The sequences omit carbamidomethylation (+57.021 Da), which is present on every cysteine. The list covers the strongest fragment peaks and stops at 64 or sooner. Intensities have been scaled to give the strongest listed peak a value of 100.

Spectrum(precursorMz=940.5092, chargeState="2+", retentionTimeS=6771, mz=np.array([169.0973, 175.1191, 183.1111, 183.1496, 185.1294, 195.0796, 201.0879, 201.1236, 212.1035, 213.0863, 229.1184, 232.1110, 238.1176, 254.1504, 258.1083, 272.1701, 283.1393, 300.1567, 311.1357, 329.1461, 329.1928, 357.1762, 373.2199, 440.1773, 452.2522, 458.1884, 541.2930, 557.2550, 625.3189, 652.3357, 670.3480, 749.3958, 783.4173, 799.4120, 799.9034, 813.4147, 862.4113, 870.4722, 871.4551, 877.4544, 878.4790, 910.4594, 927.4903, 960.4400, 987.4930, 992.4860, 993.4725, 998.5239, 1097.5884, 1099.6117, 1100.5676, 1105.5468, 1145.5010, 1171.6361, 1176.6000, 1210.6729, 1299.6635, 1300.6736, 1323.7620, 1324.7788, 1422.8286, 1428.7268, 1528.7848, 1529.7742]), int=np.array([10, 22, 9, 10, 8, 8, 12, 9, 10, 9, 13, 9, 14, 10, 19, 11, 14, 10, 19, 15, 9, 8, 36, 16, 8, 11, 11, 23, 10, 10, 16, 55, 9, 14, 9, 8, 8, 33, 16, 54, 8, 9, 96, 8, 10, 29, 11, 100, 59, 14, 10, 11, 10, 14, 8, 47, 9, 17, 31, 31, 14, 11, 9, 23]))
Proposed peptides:
1. EAGAEVLLVAGPTALDTPR - secure
Mods: none
Chemical formula: C82H138N22O28
Calculated mass: 1879.0051 Da
Explained intensity: 55%
Bond coverage: 13 of 18
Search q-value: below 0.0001
From protein: Coenzyme A biosynthesis bifunctional protein CoaBC (dfp, Q1LJB6)
Position in protein: 225-243
Taxon: Cupriavidus metallidurans
Fragment matches:
* 998.5239 = y10
* 927.4903 = y9
* 1097.5884 = y11
* 1210.6729 = y12
* 373.2199 = y3
* 870.4722 = y8
* 1323.7620 = y13
* 557.2550 = b6
* 175.1191 = y1
* 311.1357 = b4-H2O
* 258.1083 = b3
* 440.1773 = b5-H2O
* 670.3480 = b7
* 329.1461 = b4
* 1422.8286 = y14
* 229.1184 = int EV
* 201.0879 = b2
* 458.1884 = b5
* 272.1701 = y2
* 300.1567 = int AEV
* 652.3357 = b7-H2O
* 201.1236 = int EV-CO
* 783.4173 = b8
* 910.4594 = y9-NH3
* 185.1294 = int AL
* 357.1762 = int GAEV
Likely interfering peptide: LTGM(ox)PALADDSGICVEALDGAPGVYSAR [z=3] - y7 749.3958, y9 877.4544, y10 992.4860, y12 1176.6000

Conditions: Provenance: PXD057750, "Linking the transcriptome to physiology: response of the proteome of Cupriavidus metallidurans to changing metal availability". Origin (species): Cupriavidus metallidurans CH34. The sample: medium: Tris-buffered mineral salt medium with sodium gluconate. Cleavage enzyme: trypsin. Spectra were recorded on Orbitrap Exploris 480 using HCD fragmentation.